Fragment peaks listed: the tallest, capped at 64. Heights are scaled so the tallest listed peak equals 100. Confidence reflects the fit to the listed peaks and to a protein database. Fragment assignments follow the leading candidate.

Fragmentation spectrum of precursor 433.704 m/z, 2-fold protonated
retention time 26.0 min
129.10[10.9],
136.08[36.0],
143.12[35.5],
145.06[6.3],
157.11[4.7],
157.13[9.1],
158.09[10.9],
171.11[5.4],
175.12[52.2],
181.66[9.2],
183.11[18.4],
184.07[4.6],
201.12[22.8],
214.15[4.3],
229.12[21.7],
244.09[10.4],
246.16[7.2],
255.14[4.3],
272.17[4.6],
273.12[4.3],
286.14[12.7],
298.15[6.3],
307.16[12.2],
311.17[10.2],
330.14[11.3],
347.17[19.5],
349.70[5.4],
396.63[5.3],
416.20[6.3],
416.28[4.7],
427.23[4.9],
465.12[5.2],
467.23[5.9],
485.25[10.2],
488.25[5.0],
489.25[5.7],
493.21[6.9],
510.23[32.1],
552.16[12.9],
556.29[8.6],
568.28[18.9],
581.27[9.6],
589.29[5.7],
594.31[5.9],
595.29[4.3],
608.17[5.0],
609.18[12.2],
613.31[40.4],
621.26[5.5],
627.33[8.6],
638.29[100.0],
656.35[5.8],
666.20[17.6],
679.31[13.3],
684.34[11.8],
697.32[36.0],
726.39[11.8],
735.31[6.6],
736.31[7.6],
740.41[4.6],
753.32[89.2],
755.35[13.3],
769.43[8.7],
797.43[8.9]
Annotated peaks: 175.12 = y1 +R, 347.17 = y3 +GD, 510.23 = y4 +Y, 581.27 = y5 +A, 638.29 = y6 +G, 753.32 = y7 +D, 229.12 = b2 +ID, 286.14 = b3 +G, 157.11 = y1-H2O, 158.09 = y1-NH3, 273.12 = y2-NH3, 330.14 = y3-NH3, 493.21 = y4-NH3, 621.26 = y6-NH3, 735.31 = y7-H2O, 201.12 = a2, 244.09 = DGA internal, 136.08 = imm(Y)
Proposed sequence: IDGAYGDR
Assignment confidence: high
Formula: C36H55N11O14 | Calculated mass: 865.3930 Da | Explained intensity: 49% | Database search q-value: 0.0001 | Protein: Probable glycine dehydrogenase (decarboxylating) (gcvP, P9WN53) | Protein positions: 921-928 | Measured neutral mass: 865.393 Da

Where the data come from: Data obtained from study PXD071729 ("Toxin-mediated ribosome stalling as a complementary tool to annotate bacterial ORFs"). In terms of species, the sample is from Mycobacterium tuberculosis H37Rv. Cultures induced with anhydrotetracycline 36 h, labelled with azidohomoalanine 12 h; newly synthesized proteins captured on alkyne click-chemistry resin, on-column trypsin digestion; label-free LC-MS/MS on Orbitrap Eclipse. The protease here was trypsin. The measurements were made on Orbitrap Eclipse.